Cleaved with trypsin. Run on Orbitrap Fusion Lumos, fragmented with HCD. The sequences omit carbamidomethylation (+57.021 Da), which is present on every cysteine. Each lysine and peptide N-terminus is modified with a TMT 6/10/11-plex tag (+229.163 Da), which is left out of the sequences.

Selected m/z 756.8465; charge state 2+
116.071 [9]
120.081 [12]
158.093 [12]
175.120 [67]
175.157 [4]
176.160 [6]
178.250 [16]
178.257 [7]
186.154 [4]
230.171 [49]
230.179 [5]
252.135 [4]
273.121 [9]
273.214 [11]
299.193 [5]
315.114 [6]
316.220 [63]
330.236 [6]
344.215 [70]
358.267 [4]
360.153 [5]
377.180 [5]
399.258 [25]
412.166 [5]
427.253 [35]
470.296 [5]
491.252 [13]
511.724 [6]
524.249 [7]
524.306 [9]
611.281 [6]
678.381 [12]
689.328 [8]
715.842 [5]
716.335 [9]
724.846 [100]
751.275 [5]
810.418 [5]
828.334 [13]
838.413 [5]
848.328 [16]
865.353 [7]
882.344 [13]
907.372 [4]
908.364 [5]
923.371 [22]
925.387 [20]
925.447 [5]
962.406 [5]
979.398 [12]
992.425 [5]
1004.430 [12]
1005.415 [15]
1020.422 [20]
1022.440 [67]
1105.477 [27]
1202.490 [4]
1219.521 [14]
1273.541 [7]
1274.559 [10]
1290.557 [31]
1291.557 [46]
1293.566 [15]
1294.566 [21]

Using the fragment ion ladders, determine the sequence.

The precursor at m/z 756.8465 with charge 2+ has a neutral mass of 1511.678 Da.

y-ion ladder, read starting at the C-terminus, from H2O plus a proton (19.018):
y1 175.120: +156.102 = R
y3 377.180: +202.060 = a gap consistent with A + M, or D + S
y4 524.249: +147.069 = F
y5 611.281: +87.032 = S
y7 828.334: +217.053 = a gap consistent with C(+57.02) + G
y8 925.387: +97.053 = P
y9 1022.440: +97.053 = P
MH+ - last y ion: 490.25 = a gap consistent with C(+57.02) + T, or M(+15.99) + N, after taking off the terminal +229.16

The b-ion series, read from the N-terminus, with a start of 1.007 (one proton):
b1 344.215: +343.208 = N with the terminal +229.16
b2 491.252: +147.037 = M(+15.99)

Partial sequence: NM[Oxidation]PP(217.053 Da)SF(202.060 Da)R.

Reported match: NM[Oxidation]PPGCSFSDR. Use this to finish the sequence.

The gap of 217.053 is GC[Carbamidomethyl], calculated 217.052.
The gap of 202.060 is SD, calculated 202.059.
Peptide mass: 1511.670 Da (calculated).

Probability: 99%
Ion assignments: 120.08 -> F immonium | 158.09 -> y1-17 | 175.12 -> y1 | 230.17 -> intact tag | 252.14 -> internal PPG | 273.12 -> y2-17 | 315.11 -> internal PGC | 316.22 -> a1 | 344.22 -> b1 | 360.15 -> y3-17 | 377.18 -> y3 | 412.17 -> internal PPGC | 427.25 -> b2-64 | 491.25 -> b2 | 511.72 -> y9(2+) | 524.25 -> y4 | 524.31 -> b3-64 | 611.28 -> y5 | 678.38 -> b5-64 | 724.85 -> parent-64(2+) | 828.33 -> y7 | 838.41 -> b6-64 | 907.37 -> y8-18 | 908.36 -> y8-17 | 925.39 -> y8 | 925.45 -> b7-64 | 1004.43 -> y9-18 | 1005.42 -> y9-17 | 1022.44 -> y9 | 1105.48 -> y10-64